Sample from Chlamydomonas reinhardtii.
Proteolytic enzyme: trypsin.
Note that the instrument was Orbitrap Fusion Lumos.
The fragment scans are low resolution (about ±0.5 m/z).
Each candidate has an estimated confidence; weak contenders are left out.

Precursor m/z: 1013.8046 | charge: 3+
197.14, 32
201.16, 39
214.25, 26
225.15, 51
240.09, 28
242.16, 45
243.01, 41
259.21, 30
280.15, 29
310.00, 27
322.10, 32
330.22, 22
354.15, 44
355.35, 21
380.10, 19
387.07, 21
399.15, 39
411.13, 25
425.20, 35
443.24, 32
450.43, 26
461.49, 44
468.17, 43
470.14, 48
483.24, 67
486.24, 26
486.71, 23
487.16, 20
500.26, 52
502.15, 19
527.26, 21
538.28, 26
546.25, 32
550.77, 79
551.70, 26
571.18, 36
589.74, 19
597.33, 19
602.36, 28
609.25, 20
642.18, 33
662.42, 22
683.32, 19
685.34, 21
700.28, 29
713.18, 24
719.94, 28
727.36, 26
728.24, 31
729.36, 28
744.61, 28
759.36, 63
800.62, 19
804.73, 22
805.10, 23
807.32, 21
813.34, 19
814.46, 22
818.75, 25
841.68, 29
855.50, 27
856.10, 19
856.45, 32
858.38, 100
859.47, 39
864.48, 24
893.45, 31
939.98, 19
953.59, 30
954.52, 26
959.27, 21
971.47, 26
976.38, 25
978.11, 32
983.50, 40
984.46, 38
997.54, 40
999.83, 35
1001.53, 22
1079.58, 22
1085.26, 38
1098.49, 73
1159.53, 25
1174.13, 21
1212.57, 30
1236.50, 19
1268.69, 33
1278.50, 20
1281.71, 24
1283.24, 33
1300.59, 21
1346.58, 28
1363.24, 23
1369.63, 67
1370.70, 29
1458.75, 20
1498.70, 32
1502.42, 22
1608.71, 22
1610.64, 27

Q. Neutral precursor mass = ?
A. 3038.392 Da = 3 × (m/z − 1.00728).

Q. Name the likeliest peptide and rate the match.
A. QIEEQMVLEAELQETGLDQEEEGTYK
Estimated confidence: 0.99
Alternative assignments: none found

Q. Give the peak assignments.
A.
a2	214.25
b2-NH3	225.15
b2	242.16
b3-NH3	354.15
y3	411.13
y4	468.17
b4-NH3	483.24
b4	500.26
y5	597.33
y12++	685.34
b6	759.36
y7	855.50
b7	858.38
b7 isotope	859.47
b8-H2O	953.59
b8	971.47
y8	983.50
y9	1098.49
y11	1268.69
b11	1300.59
y12	1369.63
y12 isotope	1370.70
y13	1498.70
y14-H2O	1608.71

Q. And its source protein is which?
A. Uncharacterized protein (CHLRE_16g659950v5, A8J8M5), residues 172 to 197 (other genes whose proteins hold it: 1).

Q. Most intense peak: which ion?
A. The peak at m/z 858.38 belongs to b7, i.e. the first 7 residues (QIEEQMV), charge 1+.

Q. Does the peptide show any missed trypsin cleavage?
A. None present.